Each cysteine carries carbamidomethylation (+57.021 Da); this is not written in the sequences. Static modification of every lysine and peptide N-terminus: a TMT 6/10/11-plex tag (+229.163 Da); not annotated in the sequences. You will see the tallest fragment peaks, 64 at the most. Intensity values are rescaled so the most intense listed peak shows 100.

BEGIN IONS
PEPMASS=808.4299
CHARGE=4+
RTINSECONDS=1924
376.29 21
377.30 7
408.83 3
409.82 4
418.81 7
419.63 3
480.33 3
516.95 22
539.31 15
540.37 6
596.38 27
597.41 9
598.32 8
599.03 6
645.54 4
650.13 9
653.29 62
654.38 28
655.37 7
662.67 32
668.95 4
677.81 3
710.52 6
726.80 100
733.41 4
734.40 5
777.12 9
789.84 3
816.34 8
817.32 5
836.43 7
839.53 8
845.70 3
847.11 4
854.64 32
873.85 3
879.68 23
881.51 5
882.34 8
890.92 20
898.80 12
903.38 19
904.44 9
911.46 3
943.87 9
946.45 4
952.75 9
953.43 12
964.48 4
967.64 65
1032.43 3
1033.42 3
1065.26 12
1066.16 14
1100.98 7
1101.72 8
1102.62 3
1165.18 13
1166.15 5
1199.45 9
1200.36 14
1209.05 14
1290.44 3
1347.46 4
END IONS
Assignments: 376.29 (y1 +K), 539.31 (y2 +Y), 596.38 (y3 +G), 653.29 (y4 +G), 816.34 (y5 +Y), 408.83 (y5²⁺), 903.38 (y6 +S), 650.13 (y10²⁺), 890.92 (y14²⁺), 480.33 (b2 +HI), 836.43 (b6), 418.81 (b6²⁺), 516.95 (b8²⁺ +PV), 662.67 (b10²⁺ +YQ), 726.80 (b11²⁺ +Q), 1065.26 (b17²⁺), 881.51 (y14-H2O²⁺), 377.30 (y1 M+1), 540.37 (y2 M+1), 597.41 (y3 M+1), 654.38 (y4 M+1), 904.44 (y6 M+1)
Plausible peptides:
  HIPTSAPVYQQPQQQPVAQSYGGYK, 0.99
Modified residues: only the fixed ones | Elemental formula: C141[13C]8H226N36[15N]2O42 | Calculated mass: 3229.6926 Da | Precursor mass error: -0.6 ppm | Bonds covered: 13 of 24 | From protein: LIM and SH3 domain protein 1 (LASP1, Q14847) | Protein positions: 163-187 | Termini: one end was not made by the enzyme

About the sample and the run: The sample is from Homo sapiens. Sample details: material: cells (streptavidin-enriched proximity-labeled proteins); genotype: doxycycline-inducible AT1R-APEX overexpression; extract: biotin-streptavidin enrichment; method: TMT multiplexed labeling, Orbitrap. Proteins were cut into peptides with trypsin. Precursors were fragmented using CID. The fragment scans are low resolution (about ±0.5 m/z).